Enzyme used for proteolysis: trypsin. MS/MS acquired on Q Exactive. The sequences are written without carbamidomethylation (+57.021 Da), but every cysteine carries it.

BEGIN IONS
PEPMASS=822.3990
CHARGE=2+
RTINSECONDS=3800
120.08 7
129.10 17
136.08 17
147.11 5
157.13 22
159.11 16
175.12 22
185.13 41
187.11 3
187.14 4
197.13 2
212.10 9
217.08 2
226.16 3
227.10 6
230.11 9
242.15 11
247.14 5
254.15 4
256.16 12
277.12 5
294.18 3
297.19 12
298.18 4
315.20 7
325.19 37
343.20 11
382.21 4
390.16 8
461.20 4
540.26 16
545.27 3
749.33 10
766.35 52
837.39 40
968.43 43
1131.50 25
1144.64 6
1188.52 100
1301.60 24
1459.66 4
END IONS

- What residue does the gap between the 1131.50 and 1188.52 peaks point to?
  The gap is 57.02, which matches glycine (G), residue mass 57.02.

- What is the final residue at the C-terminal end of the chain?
  R = arginine.

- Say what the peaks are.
  175.12 (y1 +R), 540.26 (y4 +YAM), 766.35 (y6 +PE), 837.39 (y7 +A), 968.43 (y8 +M), 1131.50 (y9 +Y), 1188.52 (y10 +G), 1301.60 (y11 +I), 1459.66 (y13 +GT), 185.13 (b2 +IA), 242.15 (b3 +G), 343.20 (b4 +T), 749.33 (y6-NH3), 325.19 (b4-H2O), 157.13 (a2), 315.20 (a4), 212.10 (int AGT-H2O), 227.10 (int PE), 230.11 (int AGT), 390.16 (int PEY), 136.08 (immonium Y)

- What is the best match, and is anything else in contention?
  IAGTIGYMAPEYAMR
Chance of being right: 99%
Next best: none close